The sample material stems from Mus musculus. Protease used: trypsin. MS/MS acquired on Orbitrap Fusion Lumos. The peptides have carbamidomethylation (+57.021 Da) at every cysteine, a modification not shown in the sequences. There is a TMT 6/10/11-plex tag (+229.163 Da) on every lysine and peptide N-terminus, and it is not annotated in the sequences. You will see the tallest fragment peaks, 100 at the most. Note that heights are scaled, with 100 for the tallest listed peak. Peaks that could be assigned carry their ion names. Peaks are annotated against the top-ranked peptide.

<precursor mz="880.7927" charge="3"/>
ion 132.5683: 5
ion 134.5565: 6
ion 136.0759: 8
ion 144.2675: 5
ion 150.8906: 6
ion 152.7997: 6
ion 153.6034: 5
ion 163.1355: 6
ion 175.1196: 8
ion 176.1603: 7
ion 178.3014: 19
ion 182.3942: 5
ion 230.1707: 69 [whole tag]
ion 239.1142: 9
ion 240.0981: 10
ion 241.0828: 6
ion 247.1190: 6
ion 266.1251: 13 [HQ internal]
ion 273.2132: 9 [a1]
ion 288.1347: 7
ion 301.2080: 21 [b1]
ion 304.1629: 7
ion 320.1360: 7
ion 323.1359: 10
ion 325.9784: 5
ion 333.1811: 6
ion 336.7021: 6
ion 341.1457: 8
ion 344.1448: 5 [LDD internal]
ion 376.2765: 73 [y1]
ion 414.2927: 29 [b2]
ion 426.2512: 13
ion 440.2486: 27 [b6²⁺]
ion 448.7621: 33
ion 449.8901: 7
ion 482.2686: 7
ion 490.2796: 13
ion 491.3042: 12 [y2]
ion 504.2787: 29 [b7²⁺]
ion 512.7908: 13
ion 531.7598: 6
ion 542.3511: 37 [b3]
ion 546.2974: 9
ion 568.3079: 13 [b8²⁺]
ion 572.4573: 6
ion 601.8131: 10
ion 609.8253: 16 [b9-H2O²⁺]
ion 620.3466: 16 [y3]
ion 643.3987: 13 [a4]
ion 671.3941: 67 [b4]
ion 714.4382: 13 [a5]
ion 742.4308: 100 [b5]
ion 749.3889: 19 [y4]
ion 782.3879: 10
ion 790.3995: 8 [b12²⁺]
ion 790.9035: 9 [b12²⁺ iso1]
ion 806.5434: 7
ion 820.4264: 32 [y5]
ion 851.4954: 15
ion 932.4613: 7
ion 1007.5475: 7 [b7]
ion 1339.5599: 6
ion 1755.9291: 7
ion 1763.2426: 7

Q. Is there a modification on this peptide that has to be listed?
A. No.

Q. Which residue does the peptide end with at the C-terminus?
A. K, lysine.

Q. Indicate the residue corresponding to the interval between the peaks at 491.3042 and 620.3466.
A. Gap of 129.0424 observed, consistent with residue mass 129.0426 for glutamate (E).

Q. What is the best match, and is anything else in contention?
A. ALQEAHQQTLDDLQAEEDK
Estimated confidence: very strong, 99%

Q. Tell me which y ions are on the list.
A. y1, y2, y3, y4 and y5.

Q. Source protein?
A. Myosin-2 (Myh2, G3UW82), residues 1005 to 1023; number of other genes with the same peptide: 4.

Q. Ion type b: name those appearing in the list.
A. b1, b2, b3, b4, b5, b6, b7, b8 and b12.

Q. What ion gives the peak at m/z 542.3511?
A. m/z 542.3511 is due to b3, that is, the first 3 residues (ALQ), charge 1+.